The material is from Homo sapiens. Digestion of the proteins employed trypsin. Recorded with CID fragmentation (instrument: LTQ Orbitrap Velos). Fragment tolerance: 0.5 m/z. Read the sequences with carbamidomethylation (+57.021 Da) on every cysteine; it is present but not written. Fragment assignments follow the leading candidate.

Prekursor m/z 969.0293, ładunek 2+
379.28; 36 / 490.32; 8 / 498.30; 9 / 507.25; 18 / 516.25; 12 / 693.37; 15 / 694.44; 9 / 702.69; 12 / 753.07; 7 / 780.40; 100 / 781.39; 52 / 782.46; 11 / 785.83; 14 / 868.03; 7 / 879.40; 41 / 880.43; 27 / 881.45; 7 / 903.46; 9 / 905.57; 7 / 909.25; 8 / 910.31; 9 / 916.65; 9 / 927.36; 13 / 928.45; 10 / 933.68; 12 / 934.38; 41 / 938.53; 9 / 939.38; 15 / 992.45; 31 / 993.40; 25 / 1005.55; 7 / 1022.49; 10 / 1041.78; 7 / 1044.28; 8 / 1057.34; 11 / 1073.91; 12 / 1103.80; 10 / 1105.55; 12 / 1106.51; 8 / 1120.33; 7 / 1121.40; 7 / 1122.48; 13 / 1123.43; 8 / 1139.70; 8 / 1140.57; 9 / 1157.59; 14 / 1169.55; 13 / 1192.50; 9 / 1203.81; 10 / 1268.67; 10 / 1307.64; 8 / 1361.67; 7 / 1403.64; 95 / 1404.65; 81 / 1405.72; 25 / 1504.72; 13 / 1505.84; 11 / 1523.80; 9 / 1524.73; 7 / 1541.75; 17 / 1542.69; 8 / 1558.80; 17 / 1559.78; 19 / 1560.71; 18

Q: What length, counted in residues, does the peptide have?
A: 17 residues in total.

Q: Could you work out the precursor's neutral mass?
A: 1936.044 Da, found by subtracting 1.00728 from the m/z and multiplying the difference by 2.

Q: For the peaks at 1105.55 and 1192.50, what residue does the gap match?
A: A residue mass of 87.03, that of serine (S), matches the observed gap of 86.95.

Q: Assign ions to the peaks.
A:
| m/z | ion |
|---|---|
| 379.28 | y3 +PPR[Label:13C(6)15N(4)] |
| 507.25 | y4 +Q |
| 693.37 | y5 +W |
| 780.40 | y6 +S |
| 879.40 | y7 +V |
| 992.45 | y8 +L |
| 1105.55 | y9 +L |
| 1192.50 | y10 +S |
| 1403.64 | y12 +PN |
| 1504.72 | y13 +T |
| 753.07 | y13++ |
| 1157.59 | b11 |
| 1558.80 | b14 +SWQ |
| 490.32 | y4-NH3 |
| 516.25 | b5-H2O |
| 927.36 | b9-H2O |
| 1139.70 | b11-H2O |
| 1140.57 | b11-NH3 |
| 1541.75 | b14-NH3 |
| 694.44 | y5 isotope |
| 781.39 | y6 isotope |
| 880.43 | y7 isotope |
| 993.40 | y8 isotope |
| 1106.51 | y9 isotope |
| 1404.65 | y12 isotope |
| 1505.84 | y13 isotope |
| 1542.69 | b14-NH3 isotope |
| 1559.78 | b14 isotope |

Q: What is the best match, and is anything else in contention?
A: FLATTPNSLLVSWQPPR[Label:13C(6)15N(4)]
Confidence: 0.99
Could also be: none close

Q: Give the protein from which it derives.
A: Fibronectin (FN1, P02751), residues 2002 to 2018.

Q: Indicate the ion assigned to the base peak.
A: The peak at m/z 780.40 belongs to y6, i.e. the last 6 residues (SWQPPR), charge 1+.

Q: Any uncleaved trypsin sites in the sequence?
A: The peptide contains none.

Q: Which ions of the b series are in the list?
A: b11 and b14.